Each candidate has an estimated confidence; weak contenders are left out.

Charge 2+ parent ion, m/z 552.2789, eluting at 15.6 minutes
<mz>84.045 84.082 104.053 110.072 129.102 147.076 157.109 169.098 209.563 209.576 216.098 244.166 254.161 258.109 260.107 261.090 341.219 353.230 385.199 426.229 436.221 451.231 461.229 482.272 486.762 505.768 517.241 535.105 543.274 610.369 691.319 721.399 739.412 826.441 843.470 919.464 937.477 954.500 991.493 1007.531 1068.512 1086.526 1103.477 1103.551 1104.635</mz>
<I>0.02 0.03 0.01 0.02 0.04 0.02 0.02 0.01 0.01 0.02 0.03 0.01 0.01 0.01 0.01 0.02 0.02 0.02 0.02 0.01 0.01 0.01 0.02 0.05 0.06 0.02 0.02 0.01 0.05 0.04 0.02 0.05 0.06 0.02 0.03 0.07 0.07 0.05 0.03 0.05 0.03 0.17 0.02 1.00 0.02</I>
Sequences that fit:
* RPVEKESQM (prob. 99%)
Formula: C45H78N14O16S; Theoretical neutral mass: 1102.5441 Da; Bond coverage: 7 of 8; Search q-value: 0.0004; From protein: Up-regulator of cell proliferation (URGCP, Q8TCY9); Residues: 143-151; Organism: Homo sapiens; Measured neutral mass: 1102.543 Da; Order taken from the database: R1-P2
Annotated peaks:
Imm-E-H2O 84.045
Imm-K-NH3 84.082
Imm-M 104.053
b2 254.161
y2-H2O 260.107
y2-NH3 261.090
b3 353.230
b4 482.272
p-H2O++ 543.274
b5 610.369
b6-H2O 721.399
b6 739.412
b7 826.441
b8-NH3 937.477
b8 954.500
p 1103.551

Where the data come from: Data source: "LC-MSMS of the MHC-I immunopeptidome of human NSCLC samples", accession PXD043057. Material from Homo sapiens was analysed. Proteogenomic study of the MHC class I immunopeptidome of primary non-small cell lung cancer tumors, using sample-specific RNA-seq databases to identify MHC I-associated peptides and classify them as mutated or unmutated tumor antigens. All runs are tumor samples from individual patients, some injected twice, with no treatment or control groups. Experimental condition: material: lung tumor tissue; clinical group: non-small cell lung carcinoma; extract: MHC class I immunoprecipitation (W6/32), eluted peptides. The peptides under study were measured in the absence of a protease digestion step. Mass spectrometer: orbitrap.